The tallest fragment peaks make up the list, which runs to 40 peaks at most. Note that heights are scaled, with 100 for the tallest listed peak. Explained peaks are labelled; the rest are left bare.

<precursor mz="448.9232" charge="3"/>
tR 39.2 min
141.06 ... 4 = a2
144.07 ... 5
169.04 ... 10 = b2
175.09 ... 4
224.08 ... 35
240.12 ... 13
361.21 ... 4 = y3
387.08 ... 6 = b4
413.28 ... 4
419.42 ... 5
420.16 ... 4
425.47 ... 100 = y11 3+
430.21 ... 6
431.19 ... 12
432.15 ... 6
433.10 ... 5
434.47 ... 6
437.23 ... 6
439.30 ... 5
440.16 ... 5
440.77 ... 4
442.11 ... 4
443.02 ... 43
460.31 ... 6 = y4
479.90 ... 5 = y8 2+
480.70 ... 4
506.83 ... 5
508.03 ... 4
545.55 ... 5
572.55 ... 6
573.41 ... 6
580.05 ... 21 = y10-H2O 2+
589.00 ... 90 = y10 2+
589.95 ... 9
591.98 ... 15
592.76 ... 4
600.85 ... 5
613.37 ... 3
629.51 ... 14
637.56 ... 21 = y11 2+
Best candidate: APSMKELQVLTK
Probability correct: 99%
Modifications: none; Molecular formula: C59H105N15O18S; Calculated monoisotopic mass: 1343.7483 Da; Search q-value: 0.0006; Protein match: Xaa-Arg dipeptidase (Pm20d2, A3KG59); Protein positions: 272-283; Taxon: Mus musculus

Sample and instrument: The analysed material came from Mus musculus. Conditions of this sample: material: purified recombinant protein (ISM1-His); genotype: recombinant His-tagged Ism1; method: LC-MS, 6220 time-of-flight. Digestion enzyme: trypsin. Tandem mass spectra were obtained by CID. The fragment scans are low resolution (about ±0.5 m/z).